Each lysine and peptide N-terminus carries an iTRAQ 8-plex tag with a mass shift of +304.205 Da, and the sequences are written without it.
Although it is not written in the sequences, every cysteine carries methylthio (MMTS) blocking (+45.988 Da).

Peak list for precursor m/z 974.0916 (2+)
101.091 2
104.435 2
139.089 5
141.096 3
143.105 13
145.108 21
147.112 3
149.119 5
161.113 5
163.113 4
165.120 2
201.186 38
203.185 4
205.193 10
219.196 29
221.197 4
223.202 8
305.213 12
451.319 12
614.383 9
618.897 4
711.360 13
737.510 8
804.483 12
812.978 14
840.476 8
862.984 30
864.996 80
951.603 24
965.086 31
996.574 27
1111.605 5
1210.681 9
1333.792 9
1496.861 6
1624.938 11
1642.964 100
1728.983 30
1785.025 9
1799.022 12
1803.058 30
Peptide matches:
- KVDRPEYK	0.99
Precursor error: -1.6 ppm | Matched intensity: 24% | Cleavages seen: 6 of 7
Ion assignments: y1 at 451.319, y2 at 614.383, y4 at 840.476, y5 at 996.574, y6 at 1111.605, y7 at 1210.681, b1 at 737.510, b3 at 951.603, b6 at 1333.792, b7 at 1496.861, parent-H2O++ at 965.086, cleaved tag at 305.213

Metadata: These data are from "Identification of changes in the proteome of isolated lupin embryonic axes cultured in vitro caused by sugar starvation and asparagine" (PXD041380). The study covers Lupinus albus and Lupinus mutabilis. The study asks how sugar starvation and asparagine feeding change the proteome of lupin embryonic axes, with a focus on lipid breakdown, peroxisomes and autophagy. Embryonic axes of white lupin and Andean lupin were isolated from imbibed seeds and cultured for 96 h in the dark on Heller medium with or without 60 mM sucrose, each with or without 35 mM asparagine. Proteins were compared by multiplexed iTRAQ labelling in three independent experiments. Experimental condition: material: embryonic axes; time: 96 h in vitro culture; medium: Heller medium. Enzyme: trypsin. The peptides were measured on Q Exactive.